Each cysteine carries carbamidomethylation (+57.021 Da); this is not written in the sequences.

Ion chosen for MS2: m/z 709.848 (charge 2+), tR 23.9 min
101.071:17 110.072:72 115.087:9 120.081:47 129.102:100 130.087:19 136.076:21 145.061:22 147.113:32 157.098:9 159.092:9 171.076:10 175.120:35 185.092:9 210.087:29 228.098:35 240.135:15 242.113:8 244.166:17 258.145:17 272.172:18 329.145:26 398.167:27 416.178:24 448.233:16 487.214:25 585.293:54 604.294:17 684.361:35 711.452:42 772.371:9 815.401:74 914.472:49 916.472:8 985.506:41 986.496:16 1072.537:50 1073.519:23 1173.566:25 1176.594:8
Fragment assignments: 175.120 -> y1 +R | 448.233 -> y3 +CL | 585.293 -> y4 +H | 684.361 -> y5 +V | 815.401 -> y6 +M | 914.472 -> y7 +V | 985.506 -> y8 +A | 1072.537 -> y9 +S | 145.061 -> b1 +(+43.01)-T | 604.294 -> b6 | 228.098 -> b2-H2O | 329.145 -> b3-H2O | 416.178 -> b4-H2O | 487.214 -> b5-H2O | 240.135 -> int(SAV-H2O) | 258.145 -> int(SAV) | 110.072 -> immonium H
ID: (+43.01)-TTTSAVMVHCLR - 99%
Modifications: carbamylation on the N-terminus | Chemical formula: C57H99N19O19S2 | Intensity explained: 54% | Bond coverage: 9 of 11 | From protein: Liver carboxylesterase 1 (CES1, P23141) | Residues: 276-287 | Order not fixed by the main ion series: C10-L11

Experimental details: Sample: Homo sapiens. The peptides come from proteins digested with trypsin. Fragmented using HCD.